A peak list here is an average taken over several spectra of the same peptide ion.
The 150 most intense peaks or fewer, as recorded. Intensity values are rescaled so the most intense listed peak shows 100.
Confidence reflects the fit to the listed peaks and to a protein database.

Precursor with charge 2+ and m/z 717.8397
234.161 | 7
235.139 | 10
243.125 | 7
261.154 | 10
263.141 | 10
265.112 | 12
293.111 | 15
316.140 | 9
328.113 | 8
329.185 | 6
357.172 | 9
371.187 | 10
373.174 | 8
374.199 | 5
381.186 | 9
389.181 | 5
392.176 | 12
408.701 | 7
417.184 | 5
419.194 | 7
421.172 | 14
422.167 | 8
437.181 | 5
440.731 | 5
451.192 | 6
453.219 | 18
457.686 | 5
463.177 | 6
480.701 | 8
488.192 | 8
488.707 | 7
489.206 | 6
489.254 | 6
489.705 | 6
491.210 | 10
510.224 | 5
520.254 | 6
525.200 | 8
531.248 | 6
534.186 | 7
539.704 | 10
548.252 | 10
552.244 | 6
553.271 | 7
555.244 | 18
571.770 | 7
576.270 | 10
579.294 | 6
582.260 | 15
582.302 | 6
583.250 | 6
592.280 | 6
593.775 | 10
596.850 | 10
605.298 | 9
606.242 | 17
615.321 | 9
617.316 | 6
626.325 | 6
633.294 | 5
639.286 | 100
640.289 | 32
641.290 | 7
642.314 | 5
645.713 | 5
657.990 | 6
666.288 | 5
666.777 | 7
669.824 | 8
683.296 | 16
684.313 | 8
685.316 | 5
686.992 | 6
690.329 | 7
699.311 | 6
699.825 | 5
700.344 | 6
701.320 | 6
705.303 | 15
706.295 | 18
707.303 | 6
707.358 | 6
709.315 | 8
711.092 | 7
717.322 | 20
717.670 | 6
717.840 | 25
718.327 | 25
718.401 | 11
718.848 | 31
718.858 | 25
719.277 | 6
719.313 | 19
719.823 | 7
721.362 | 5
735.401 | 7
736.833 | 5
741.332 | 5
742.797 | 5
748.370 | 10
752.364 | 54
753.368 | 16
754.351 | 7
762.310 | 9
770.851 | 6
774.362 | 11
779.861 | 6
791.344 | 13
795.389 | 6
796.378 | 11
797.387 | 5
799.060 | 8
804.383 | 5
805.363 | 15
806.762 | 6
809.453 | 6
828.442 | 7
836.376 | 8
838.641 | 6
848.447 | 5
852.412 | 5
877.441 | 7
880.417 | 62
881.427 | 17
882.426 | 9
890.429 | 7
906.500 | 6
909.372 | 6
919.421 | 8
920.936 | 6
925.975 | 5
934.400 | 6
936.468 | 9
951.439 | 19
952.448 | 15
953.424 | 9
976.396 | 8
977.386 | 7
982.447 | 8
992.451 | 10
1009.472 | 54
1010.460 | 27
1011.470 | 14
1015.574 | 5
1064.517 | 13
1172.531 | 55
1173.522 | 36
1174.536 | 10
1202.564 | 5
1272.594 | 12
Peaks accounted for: 453.219 y_3 +MFR | 582.260 y_4 +E | 639.286 y_5 +G | 752.364 y_6 +L | 880.417 y_7 +Q | 440.731 y_7++ | 1009.472 y_8 +E | 1172.531 y_9 +Y | 263.141 b_2 +YV | 555.244 b_4 +YE | 683.296 b_5 +Q | 796.378 b_6 +L | 982.447 b_8 +GE | 992.451 y_8-NH3 | 666.288 b_5-NH3 | 836.376 b_7-NH3 | 235.139 a_2 | 709.315 precursor-NH3++ | 717.840 precursor++ | 371.187 int. EQL | 392.176 int. VYE | 421.172 int. YEQ | 640.289 y_5 isotope | 641.290 y_5 2nd isotope | 753.368 y_6 isotope | 797.387 b_6 isotope | 881.427 y_7 isotope | 882.426 y_7 2nd isotope | 1010.460 y_8 isotope | 1011.470 y_8 2nd isotope | 1173.522 y_9 isotope | 1174.536 y_9 2nd isotope
Top hit: YVYEQLGEMFR (secure, 99%)
Chemical formula: C66H95N15O19S | Monoisotopic mass: 1433.6649 Da | Bonds covered: 7 of 10 | Stretches of unproven order: Y1-V2, M9-R11

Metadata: Origin (species): Zea mays. Ion dissociation was performed by CID.